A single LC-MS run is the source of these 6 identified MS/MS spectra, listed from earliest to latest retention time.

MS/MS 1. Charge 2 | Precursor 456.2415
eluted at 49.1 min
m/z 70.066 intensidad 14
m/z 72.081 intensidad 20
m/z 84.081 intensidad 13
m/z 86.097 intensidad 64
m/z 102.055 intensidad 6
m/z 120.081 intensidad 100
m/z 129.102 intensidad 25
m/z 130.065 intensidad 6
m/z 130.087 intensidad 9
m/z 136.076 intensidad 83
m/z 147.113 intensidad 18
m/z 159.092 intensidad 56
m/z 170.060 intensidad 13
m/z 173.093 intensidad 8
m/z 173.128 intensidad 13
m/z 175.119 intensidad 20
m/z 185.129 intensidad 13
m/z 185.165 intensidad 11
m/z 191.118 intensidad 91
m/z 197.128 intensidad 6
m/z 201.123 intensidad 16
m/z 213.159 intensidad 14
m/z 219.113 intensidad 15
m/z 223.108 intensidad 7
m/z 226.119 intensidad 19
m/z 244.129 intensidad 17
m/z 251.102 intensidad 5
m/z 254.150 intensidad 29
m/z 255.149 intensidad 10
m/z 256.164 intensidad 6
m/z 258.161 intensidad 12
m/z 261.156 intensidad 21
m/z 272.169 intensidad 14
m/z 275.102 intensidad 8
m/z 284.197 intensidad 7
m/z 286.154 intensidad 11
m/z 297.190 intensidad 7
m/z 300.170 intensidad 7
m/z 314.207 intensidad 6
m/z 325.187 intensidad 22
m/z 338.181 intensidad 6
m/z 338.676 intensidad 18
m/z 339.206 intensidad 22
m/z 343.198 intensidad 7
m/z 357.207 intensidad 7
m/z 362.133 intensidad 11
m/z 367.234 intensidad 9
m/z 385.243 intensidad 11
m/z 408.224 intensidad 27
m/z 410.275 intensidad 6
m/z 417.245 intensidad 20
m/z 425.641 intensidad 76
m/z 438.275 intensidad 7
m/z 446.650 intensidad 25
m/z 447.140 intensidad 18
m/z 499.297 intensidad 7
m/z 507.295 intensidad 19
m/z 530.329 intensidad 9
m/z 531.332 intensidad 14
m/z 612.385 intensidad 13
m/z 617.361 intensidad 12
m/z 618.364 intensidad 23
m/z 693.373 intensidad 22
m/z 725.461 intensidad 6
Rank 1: AFWVFNK - secure
Chemical formula: C47H62N10O9; Intensity explained: 41%; Precursor neutral mass: 910.468 Da
Identified fragments:
* 120.081 = imm(F)
* 191.118 = a2
* 159.092 = imm(W)
* 254.150 = y4++
* 408.224 = y3
* 129.102 = y1-H2O
* 693.373 = y5
* 261.156 = y2
* 72.081 = imm(V)
* 507.295 = y4
* 338.676 = y5-NH3++
* 147.113 = y1
* 244.129 = y2-NH3
* 219.113 = b2
* 84.081 = imm(K-NH3)
* 130.087 = y1-NH3

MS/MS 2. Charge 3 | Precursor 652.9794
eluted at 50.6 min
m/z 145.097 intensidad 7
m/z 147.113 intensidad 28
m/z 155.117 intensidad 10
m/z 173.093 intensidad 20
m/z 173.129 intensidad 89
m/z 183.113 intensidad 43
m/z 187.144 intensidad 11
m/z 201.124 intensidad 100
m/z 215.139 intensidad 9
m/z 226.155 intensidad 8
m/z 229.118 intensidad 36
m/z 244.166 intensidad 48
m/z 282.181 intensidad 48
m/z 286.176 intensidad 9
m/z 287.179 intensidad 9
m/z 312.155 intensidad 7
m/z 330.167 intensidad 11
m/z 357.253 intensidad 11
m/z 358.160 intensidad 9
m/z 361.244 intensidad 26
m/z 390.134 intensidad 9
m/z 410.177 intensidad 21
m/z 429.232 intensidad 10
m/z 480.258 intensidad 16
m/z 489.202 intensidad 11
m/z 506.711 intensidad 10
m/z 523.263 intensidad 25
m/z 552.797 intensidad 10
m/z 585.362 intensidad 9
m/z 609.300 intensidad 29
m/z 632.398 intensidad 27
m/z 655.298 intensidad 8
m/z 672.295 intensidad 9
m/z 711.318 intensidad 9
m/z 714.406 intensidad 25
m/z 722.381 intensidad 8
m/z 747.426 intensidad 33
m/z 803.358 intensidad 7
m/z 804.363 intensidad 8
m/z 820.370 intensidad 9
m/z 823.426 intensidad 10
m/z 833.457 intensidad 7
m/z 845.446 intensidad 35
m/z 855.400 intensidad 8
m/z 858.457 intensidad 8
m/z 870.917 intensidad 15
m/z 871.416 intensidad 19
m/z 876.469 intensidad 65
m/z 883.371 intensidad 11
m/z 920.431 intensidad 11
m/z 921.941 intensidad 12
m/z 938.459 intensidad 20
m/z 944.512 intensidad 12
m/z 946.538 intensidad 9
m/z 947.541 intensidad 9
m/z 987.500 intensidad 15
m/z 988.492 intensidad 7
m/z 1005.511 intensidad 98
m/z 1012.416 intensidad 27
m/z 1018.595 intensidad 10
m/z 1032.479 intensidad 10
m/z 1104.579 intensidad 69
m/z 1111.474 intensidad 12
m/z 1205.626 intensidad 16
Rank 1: NKGDQEFTVDTLEASFR - probable
Chemical formula: C84H129N23O31; Intensity explained: 8%; Precursor neutral mass: 1955.916 Da
Identified fragments:
* 609.300 = y5
* 938.459 = y8
* 480.258 = y4
* 921.941 = y16++
* 823.426 = y7
* 672.295 = b6
* 722.381 = y6
Probable second peptide in the scan: VTVEEDGTITIK/2 at m/z 652.85, with y1 147.113, b2 201.124, y3 361.244, b4 429.232, y6 632.398, y7 747.426, y8 876.469, y9 1005.511, y10 1104.579, y11 1205.626

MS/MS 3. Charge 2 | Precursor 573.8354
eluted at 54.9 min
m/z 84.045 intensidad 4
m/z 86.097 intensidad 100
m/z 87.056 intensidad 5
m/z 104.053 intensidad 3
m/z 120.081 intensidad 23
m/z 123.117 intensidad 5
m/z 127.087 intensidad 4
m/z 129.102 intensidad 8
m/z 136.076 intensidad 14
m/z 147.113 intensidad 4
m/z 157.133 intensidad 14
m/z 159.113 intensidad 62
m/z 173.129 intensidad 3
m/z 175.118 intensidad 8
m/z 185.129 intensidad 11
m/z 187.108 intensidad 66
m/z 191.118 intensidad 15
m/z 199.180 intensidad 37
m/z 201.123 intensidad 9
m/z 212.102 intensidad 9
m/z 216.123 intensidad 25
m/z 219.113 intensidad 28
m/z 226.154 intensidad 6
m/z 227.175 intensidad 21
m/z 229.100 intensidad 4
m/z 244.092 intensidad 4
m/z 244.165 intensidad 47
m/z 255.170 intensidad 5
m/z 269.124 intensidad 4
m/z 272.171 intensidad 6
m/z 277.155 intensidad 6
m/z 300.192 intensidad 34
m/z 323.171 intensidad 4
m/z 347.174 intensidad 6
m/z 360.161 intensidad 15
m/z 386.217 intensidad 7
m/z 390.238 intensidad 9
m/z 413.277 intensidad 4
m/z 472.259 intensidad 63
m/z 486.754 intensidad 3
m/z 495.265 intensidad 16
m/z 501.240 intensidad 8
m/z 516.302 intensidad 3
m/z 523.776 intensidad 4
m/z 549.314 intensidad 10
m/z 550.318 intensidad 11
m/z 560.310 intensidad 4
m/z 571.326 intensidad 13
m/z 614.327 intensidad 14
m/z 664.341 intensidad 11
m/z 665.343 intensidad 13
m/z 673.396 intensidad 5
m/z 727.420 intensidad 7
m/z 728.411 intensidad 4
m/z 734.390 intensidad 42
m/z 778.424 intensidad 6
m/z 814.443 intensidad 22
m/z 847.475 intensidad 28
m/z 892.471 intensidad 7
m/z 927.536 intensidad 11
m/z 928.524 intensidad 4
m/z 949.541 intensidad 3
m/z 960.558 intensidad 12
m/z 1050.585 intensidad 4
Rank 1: SVIIYVPMPK - secure
Chemical formula: C55H91N11O13S; Intensity explained: 60%; Precursor neutral mass: 1145.656 Da
Identified fragments:
* 86.097 = imm(L/I)
* 187.108 = b2
* 472.259 = y4
* 159.113 = a2
* 244.165 = y2
* 734.390 = y6
* 199.180 = II-CO internal
* 300.192 = b3
* 847.475 = y7
* 227.175 = II internal
* 136.076 = imm(Y)
* 571.326 = y5
* 960.558 = y8
* 390.238 = IIY internal
* 129.102 = y1-H2O
* 226.154 = y2-H2O
* 277.155 = IY internal
* 413.277 = b4
* 147.113 = y1
* 229.100 = PM internal
* 104.053 = imm(M)

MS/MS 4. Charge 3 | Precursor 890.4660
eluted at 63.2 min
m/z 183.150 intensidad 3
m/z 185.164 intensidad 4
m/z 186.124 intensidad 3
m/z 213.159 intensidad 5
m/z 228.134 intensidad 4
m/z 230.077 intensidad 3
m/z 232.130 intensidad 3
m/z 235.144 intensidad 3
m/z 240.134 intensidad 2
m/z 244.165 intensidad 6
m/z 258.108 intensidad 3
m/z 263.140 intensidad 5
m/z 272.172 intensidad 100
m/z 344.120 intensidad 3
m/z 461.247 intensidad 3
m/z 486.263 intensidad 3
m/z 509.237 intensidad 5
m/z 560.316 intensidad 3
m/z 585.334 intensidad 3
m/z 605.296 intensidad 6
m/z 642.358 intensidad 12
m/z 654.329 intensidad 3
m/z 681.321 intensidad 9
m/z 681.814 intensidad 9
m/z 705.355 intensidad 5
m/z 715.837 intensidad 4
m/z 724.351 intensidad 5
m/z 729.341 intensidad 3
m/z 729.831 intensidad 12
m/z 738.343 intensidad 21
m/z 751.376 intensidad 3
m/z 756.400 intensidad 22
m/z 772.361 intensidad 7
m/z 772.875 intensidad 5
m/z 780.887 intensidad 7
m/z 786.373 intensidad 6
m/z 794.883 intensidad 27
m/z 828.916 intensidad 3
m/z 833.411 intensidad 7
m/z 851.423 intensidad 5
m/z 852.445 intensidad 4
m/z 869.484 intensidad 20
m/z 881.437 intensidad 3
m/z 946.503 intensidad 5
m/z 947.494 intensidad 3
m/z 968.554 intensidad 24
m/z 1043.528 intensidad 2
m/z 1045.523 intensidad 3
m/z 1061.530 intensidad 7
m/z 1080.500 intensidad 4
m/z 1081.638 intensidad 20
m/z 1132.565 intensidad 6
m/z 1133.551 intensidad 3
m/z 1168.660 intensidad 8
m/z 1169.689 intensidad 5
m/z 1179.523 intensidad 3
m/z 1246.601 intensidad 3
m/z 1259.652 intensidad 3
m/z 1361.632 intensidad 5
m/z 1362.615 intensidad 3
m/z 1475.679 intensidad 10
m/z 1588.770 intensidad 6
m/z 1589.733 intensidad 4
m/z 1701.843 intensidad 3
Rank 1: IEEHPVQLDANDNIIVLNGVVDPR - secure
Chemical formula: C116H189N33O39; Intensity explained: 73%; Precursor neutral mass: 2668.376 Da
Identified fragments:
* 272.172 = y2
* 794.883 = b14++
* 968.554 = y9
* 756.400 = y7
* 738.343 = b13++
* 869.484 = y8
* 1081.638 = y10
* 642.358 = y6
* 729.831 = b13-NH3++
* 1475.679 = b13
* 681.321 = b12++
* 833.411 = b7
* 1061.530 = b9
* 1588.770 = b14
* 1132.565 = b10
* 786.373 = b14-NH3++
* 946.503 = b8
* 509.237 = b4
* 705.355 = b6
* 1361.632 = b12
* 213.159 = IV internal
* 851.423 = b15++
* 185.164 = IV-CO internal
* 228.134 = VQ internal
* 486.263 = y4
* 344.120 = NDN internal
* 1246.601 = b11
* 729.341 = b13-H2O++
* 585.334 = y5
* 1701.843 = b15
* 230.077 = ND internal

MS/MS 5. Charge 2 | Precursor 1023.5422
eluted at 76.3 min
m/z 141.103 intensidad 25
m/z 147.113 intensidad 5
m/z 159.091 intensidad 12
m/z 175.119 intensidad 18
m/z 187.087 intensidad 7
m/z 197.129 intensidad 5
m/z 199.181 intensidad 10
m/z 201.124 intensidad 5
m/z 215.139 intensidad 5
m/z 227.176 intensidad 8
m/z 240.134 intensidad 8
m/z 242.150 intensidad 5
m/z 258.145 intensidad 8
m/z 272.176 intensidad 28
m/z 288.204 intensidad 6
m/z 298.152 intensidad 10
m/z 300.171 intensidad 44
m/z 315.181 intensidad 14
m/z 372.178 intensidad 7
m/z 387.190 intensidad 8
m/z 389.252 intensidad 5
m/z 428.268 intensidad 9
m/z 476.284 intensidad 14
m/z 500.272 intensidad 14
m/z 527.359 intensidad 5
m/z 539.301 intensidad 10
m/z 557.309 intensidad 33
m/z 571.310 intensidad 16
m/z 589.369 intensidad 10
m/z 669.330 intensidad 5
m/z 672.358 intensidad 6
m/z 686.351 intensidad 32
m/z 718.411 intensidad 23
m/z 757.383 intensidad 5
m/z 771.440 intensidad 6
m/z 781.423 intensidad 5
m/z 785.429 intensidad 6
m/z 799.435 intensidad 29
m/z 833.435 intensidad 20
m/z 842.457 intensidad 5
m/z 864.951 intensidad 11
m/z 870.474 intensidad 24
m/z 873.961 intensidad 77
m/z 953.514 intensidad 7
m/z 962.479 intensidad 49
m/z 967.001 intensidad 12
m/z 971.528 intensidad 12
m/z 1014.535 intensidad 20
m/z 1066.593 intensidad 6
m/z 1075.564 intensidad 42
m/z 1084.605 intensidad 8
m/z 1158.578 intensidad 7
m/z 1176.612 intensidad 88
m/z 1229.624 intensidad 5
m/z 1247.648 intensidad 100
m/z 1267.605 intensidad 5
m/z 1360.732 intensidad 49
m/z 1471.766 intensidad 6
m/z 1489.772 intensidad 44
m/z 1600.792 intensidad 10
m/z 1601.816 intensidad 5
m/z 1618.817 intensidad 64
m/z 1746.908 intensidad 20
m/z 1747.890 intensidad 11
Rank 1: LWKEELATIEDEISTLR - secure
Chemical formula: C91H148N22O31; Intensity explained: 87%; Precursor neutral mass: 2045.070 Da
Identified fragments:
* 1247.648 = y11
* 1176.612 = y10
* 873.961 = y15++
* 1618.817 = y14
* 1360.732 = y12
* 962.479 = y8
* 1489.772 = y13
* 300.171 = b2
* 1075.564 = y9
* 557.309 = b4
* 686.351 = b5
* 799.435 = b6
* 272.176 = a2
* 870.474 = b7
* 718.411 = y6
* 1014.535 = precursor-H2O++
* 1746.908 = y15
* 833.435 = y7
* 175.119 = y1
* 476.284 = y4
* 500.272 = KEEL internal
* 315.181 = WK internal
* 971.528 = b8
* 159.091 = imm(W)
* 967.001 = y16++
* 864.951 = y15-H2O++
* 589.369 = y5
* 539.301 = b4-H2O
* 428.268 = b3
* 258.145 = KE internal
* 387.190 = KEE internal
* 1084.605 = b9
* 240.134 = KE-H2O internal
* 372.178 = EEL internal
* 953.514 = b8-H2O
* 1066.593 = b9-H2O
* 771.440 = a6
* 1471.766 = y13-H2O
* 288.204 = y2
* 672.358 = y12-NH3++
* 781.423 = b6-H2O
* 197.129 = TI-H2O internal
* 389.252 = y3
* 669.330 = b5-NH3
* 215.139 = TI internal
* 201.124 = IS internal

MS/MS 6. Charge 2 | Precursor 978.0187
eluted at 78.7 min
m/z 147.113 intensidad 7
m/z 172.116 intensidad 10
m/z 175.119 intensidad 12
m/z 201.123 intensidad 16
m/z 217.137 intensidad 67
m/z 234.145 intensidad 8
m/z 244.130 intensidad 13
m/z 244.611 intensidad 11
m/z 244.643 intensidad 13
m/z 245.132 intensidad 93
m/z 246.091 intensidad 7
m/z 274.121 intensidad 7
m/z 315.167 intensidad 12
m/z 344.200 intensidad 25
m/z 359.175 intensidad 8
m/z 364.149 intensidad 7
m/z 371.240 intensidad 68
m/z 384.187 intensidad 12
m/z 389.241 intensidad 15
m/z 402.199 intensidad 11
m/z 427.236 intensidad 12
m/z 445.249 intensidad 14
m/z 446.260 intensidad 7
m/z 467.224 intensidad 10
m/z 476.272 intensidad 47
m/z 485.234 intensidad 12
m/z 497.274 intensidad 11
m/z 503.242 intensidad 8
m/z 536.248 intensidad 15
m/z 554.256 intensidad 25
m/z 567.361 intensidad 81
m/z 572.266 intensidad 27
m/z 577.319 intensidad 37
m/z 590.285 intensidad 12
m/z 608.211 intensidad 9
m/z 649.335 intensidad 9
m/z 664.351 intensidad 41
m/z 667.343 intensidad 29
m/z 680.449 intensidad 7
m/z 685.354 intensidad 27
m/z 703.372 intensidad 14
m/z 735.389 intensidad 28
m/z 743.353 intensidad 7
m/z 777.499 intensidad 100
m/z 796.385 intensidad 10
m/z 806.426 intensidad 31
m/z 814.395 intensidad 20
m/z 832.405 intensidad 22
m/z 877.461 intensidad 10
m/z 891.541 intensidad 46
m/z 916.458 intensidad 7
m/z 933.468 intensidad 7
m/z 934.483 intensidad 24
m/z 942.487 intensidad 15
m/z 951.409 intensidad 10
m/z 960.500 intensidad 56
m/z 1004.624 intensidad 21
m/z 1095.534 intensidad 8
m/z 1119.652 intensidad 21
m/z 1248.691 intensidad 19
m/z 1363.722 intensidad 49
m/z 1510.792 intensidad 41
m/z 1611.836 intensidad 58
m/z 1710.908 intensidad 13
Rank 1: MLVTFDEDLNPLPVPVR - secure
Chemical formula: C89H143N21O26S; Intensity explained: 54%; Precursor neutral mass: 1954.023 Da
Identified fragments:
* 777.499 = y7
* 245.132 = b2
* 567.361 = y5
* 371.240 = y3
* 217.137 = a2
* 1611.836 = y14
* 1363.722 = y12
* 891.541 = y8
* 1510.792 = y13
* 806.426 = y14++
* 344.200 = b3
* 1004.624 = y9
* 1119.652 = y10
* 1248.691 = y11
* 201.123 = VT internal
* 445.249 = b4
* 1710.908 = y15
* 427.236 = b4-H2O
* 175.119 = y1
* 951.409 = b8
* 364.149 = TFD internal
* 680.449 = y6

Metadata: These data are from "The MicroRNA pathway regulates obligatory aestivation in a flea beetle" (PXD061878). Taxon: Psylliodes chrysocephalus. Sample conditions: material: whole body, adult females (pool of 4). For digestion, trypsin was used. Run on Q Exactive, fragmented with HCD.